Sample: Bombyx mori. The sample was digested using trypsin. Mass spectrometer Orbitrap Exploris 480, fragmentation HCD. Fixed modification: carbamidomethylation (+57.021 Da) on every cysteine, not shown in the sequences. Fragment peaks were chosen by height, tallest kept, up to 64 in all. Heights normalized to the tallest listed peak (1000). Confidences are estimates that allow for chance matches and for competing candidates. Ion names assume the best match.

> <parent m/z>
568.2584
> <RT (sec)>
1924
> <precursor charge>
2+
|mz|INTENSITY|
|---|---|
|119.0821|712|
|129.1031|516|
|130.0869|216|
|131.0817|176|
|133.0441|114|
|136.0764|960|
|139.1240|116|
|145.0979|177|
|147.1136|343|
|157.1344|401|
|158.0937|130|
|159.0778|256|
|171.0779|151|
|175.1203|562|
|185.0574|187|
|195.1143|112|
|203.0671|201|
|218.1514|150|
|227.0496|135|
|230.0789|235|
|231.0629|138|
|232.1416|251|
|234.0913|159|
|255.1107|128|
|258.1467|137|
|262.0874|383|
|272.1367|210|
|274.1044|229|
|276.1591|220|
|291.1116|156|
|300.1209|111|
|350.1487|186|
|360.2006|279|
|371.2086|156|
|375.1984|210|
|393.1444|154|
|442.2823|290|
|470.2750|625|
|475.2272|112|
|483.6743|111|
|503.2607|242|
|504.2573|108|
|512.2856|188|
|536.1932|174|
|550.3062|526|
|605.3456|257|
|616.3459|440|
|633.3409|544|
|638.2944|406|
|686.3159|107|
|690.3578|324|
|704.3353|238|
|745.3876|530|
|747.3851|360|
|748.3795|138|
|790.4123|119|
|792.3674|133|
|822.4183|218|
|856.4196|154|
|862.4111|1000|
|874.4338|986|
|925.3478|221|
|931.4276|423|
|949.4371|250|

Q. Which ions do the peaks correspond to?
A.
m/z 175.12: y_1 +R
m/z 375.20: y_3 +AE
m/z 503.26: y_4 +Q
m/z 616.35: y_5 +L
m/z 745.39: y_6 +E
m/z 874.43: y_7 +E
m/z 262.09: b_2 +TC
m/z 158.09: y_1-17
m/z 856.42: y_7-18
m/z 234.09: a_2
m/z 133.04: immonium C(cam)

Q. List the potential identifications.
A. TCEELQAER (high, 99%)